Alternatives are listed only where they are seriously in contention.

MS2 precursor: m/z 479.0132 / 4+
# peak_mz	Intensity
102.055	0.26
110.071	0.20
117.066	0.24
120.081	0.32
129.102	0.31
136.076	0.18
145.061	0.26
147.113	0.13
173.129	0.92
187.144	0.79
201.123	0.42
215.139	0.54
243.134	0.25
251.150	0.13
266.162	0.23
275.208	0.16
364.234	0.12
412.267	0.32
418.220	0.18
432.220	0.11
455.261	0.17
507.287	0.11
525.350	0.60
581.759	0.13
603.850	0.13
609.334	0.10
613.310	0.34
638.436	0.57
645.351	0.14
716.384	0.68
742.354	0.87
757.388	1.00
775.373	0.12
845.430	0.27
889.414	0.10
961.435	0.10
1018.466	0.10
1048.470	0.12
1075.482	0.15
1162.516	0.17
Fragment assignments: 147.11 is y1+ | 275.21 is y2+ | 412.27 is y3+ | 525.35 is y4+ | 638.44 is y5+ | 609.33 is y15+++ | 145.06 is b2+ | 1048.47 is b9+ | 1162.52 is b10+ | 581.76 is b10++ | 129.10 is y1-H2O+ | 117.07 is a2+ | 364.23 is int(IIH) | 102.06 is imm(E) | 110.07 is imm(H) | 120.08 is imm(F)
Candidate: SGENDRFLENIIIHKK
Match probability: 99%
Formula: C84H137N25O26 | Monoisotopic mass: 1912.0167 Da | Precursor error: +3.7 ppm | Bonds covered: 9 of 15 | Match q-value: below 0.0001 | From protein: Permease YjgP/YjgQ family protein (Celly_3036, F0RDB1) | Protein positions: 141-156 | Neutral mass: 1912.024 Da | Residues whose order the peaks leave open: E3-E9

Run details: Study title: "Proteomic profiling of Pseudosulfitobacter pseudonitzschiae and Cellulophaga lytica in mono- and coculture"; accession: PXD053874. Species listed for the study: Cellulophaga lytica and Pseudosulfitobacter pseudonitzschiae. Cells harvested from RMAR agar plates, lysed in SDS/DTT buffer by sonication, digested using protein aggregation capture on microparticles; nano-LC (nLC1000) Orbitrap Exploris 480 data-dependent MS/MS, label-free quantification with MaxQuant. Sample conditions: material: cells from agar colonies; medium: RMAR agar (1.2% agar). Protease used: trypsin. MS/MS on Orbitrap Exploris 480, fragmentation by HCD.